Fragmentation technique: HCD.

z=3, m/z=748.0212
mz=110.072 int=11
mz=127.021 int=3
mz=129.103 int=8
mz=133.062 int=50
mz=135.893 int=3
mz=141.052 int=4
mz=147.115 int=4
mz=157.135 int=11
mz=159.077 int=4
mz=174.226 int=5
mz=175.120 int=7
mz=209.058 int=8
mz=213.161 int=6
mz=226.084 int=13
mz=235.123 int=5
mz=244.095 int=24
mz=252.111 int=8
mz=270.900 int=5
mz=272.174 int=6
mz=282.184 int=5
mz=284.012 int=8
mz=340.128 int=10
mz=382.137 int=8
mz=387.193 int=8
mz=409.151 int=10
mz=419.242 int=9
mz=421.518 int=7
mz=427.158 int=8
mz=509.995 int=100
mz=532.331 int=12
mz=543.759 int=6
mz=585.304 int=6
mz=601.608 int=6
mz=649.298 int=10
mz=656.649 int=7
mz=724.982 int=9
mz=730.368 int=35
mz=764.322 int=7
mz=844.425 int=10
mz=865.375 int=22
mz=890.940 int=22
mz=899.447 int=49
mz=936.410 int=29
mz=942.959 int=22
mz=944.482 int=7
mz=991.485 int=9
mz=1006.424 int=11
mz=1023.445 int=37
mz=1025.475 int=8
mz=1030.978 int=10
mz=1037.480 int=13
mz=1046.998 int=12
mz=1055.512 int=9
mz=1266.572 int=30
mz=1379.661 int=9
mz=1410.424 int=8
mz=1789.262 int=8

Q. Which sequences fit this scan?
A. ENNSPALHIGSVSATDRDSGTN, high, 99%

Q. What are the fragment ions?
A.
mz,ion
133.06,y1
649.30,y6
764.32,y7
865.38,y8
936.41,y9
1023.45,y10
1266.57,y13
1379.66,y14
899.45,y18²⁺
942.96,y19²⁺
244.10,b2
1055.51,b21²⁺
1006.42,y10-NH3
890.94,y18-NH3²⁺
991.49,y20-NH3²⁺
226.08,b2-H2O
340.13,b3-H2O
427.16,b4-H2O
1047.00,b21-NH3²⁺
159.08,internal SA
282.18,internal PAL
419.24,internal PALH
532.33,internal PALHI
110.07,imm. H